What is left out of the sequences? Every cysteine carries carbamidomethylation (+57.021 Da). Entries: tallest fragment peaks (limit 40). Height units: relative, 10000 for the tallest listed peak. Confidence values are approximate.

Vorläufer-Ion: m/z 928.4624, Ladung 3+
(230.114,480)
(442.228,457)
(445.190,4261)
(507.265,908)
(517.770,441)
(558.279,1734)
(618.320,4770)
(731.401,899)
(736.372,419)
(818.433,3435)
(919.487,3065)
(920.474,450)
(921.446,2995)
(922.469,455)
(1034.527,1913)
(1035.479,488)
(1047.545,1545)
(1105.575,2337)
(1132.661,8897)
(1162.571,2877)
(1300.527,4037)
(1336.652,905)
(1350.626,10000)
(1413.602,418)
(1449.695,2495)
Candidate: AHANLTQGQLATQVGMDQTSISNLER
How sure: confident, 99%
Mods: none
Elemental formula: C114H191N37O42S
Precursor mass error: -0.5 ppm
Explained intensity: 64%
Cleavages seen: 13 of 25
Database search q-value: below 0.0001
Taxon: Pseudomonas putida
Fragment assignments: 230.114 int TQ; 507.265 b5; 517.770 b10²⁺; 618.320 y5; 731.401 y6; 736.372 b7; 818.433 y7; 919.487 y8; 921.446 b9; 922.469 precursor-H2O³⁺; 1034.527 b10; 1047.545 y9; 1105.575 b11; 1162.571 y10; 1350.626 y12; 1449.695 y13

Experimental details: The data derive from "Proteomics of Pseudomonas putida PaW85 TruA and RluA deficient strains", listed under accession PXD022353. The sample analysed here came from Pseudomonas putida KT2440. Experimental condition: strain: PaW85 (KT2440 isogenic); material: whole cells; genotype: truA deletion; medium: M9 glucose + casamino acids; time: mid-log phase. Proteins were proteolysed with trypsin. MS/MS acquired on LTQ Orbitrap XL.